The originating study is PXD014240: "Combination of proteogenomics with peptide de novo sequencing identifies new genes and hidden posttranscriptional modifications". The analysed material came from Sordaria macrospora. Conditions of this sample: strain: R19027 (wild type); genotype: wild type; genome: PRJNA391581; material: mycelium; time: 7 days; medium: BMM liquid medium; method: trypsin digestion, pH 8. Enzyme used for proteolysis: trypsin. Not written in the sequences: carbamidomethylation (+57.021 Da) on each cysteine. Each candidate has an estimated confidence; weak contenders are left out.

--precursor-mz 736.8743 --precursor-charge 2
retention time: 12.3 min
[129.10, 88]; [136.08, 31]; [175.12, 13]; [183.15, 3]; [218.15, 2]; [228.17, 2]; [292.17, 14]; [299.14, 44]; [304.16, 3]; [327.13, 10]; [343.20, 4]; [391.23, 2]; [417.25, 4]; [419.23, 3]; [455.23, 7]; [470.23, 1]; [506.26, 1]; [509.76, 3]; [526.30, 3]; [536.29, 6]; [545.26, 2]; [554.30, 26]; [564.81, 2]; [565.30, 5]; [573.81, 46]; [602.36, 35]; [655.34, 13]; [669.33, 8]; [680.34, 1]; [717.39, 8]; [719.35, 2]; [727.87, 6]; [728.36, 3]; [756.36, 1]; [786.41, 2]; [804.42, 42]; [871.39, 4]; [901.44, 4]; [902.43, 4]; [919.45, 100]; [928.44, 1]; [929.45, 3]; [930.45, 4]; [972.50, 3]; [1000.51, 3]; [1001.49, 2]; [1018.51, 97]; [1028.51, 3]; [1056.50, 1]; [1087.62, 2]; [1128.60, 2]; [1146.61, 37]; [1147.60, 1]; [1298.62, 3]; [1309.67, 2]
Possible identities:
1. YYKVDSDGKIER | firm
Formula: C65H101N17O22
Mass error: +2.3 ppm
Bonds covered: 10 of 11
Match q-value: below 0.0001
Organism: Sordaria macrospora
Precursor neutral mass: 1471.734 Da
Residues whose order the peaks leave open: G8-K9
Annotated peaks: 136.08 [Y immonium], 175.12 [y1], 228.17 [KV internal], 292.17 [YK internal], 299.14 [a2], 304.16 [y2], 327.13 [b2], 343.20 [KVD internal], 391.23 [YKV internal], 417.25 [y3], 455.23 [b3], 506.26 [YKVD internal], 509.76 [y9²⁺], 526.30 [a4], 536.29 [b4-H2O], 554.30 [b4], 564.81 [y10-H2O²⁺], 565.30 [y10-NH3²⁺], 573.81 [y10²⁺], 602.36 [y5], 655.34 [y11²⁺], 669.33 [b5], 717.39 [y6], 727.87 [precursor-H2O²⁺], 728.36 [precursor-NH3²⁺], 756.36 [b6], 786.41 [y7-H2O], 804.42 [y7], 871.39 [b7], 901.44 [y8-H2O], 902.43 [y8-NH3], 919.45 [y8], 1000.51 [y9-H2O], 1001.49 [y9-NH3], 1018.51 [y9], 1056.50 [b9], 1128.60 [y10-H2O], 1146.61 [y10], 1298.62 [b11], 1309.67 [y11]